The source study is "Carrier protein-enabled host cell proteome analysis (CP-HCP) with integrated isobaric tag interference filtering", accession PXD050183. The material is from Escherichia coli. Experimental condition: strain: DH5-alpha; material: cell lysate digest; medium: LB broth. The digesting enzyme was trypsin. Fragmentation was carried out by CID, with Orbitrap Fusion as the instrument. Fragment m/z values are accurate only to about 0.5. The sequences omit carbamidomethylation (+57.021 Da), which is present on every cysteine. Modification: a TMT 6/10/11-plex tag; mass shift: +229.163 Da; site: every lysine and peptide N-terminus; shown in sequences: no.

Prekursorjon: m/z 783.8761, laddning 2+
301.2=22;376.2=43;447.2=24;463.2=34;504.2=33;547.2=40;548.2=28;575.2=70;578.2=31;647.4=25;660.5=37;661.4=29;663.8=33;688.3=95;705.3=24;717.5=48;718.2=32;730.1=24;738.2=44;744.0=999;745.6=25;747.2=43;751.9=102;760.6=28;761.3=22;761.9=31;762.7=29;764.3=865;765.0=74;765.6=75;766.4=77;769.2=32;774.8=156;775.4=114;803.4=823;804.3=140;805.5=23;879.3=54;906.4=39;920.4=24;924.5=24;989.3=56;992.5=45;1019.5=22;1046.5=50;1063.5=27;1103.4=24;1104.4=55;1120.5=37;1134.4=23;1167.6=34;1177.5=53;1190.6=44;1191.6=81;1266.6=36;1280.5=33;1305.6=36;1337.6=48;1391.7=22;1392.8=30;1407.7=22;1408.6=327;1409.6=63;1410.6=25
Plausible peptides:
  GCGALDWGMQSR: 0.99
Monoisotopic mass: 1565.7282 Da | Explained intensity: 46% | Bonds covered: 9 of 11 | Source protein: 3-hydroxy-5-phosphonooxypentane-2,4-dione thiolase (lsrF, Q8XAZ1) | Residues: 28-39 | Organism: Escherichia coli | Observed mass: 1565.738 Da
Marked peaks: y5 at 578.2, y6 +W at 764.3, y7 +D at 879.3, y8 +L at 992.5, y9 +A at 1063.5, y10 +G at 1120.5, y11 +C at 1280.5, b2 +GC at 447.2, b4 +GA at 575.2, b5 +L at 688.3, b6 +D at 803.4, b7 +W at 989.3, b9 +GM at 1177.5, b10 +Q at 1305.6, y6-NH3 at 747.2, y10-NH3 at 1103.4, a4 at 547.2, prec-H2O²⁺ at 774.8, b6 iso1 at 804.3